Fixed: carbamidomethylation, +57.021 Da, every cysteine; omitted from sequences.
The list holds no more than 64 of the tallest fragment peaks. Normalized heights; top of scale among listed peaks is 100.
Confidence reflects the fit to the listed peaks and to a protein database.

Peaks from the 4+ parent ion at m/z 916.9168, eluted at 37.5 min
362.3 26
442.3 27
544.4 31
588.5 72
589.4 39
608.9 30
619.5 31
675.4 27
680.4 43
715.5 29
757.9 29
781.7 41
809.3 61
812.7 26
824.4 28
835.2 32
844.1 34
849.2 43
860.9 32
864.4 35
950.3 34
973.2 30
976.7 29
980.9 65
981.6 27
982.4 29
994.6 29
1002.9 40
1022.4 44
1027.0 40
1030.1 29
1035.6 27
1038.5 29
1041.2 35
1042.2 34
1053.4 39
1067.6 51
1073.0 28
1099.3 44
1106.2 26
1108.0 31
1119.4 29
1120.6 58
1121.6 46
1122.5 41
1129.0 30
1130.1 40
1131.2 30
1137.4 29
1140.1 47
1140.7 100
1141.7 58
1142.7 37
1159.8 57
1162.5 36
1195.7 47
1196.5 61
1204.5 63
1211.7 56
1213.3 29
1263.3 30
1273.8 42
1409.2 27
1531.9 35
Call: GLAEGDHGFHVHQFGDNTQGCTSAGPHFNPESKK isolated at M+1, weak or GLAEGDHGFHVHQFGDN(deam)TQGCTSAGPHFNPESKK, very weak or GLAEGDHGFHVHQFGDNTQGCTSAGPHFN(deam)PESKK, very weak or GLAEGDHGFHVHQFGDNTQ(deam)GCTSAGPHFNPESKK, very weak
Source protein: Superoxide dismutase [Cu-Zn] (SOD1, P04178)
Species: Sus scrofa
Precursor neutral mass: 3663.638 Da (M+1 peak)
Annotation for the leading candidate:
m/z 362.3: y3
m/z 588.5: y5
m/z 1140.7: y10
m/z 1211.7: y11
m/z 980.9: y18^2+
m/z 1140.1: y21^2+
m/z 1204.5: y22^2+
m/z 976.7: y26^3+
m/z 680.4: b7
m/z 1120.6: b11
m/z 1053.4: b20^2+
m/z 757.9: b14-H2O^2+
m/z 1121.6: b11 isotope
m/z 1141.7: y10 isotope

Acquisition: Derived from Sus scrofa domesticus. Experimental condition: strain: Pietrain; material: epididymal spermatozoa; health: mature fertile; fraction: gel band 17; extract: SDS extraction, SDS-PAGE in-gel tryptic digest. Protease used: trypsin. Mass spectrometer LTQ Orbitrap Velos, fragmentation CID. Fragment tolerance: 0.5 m/z.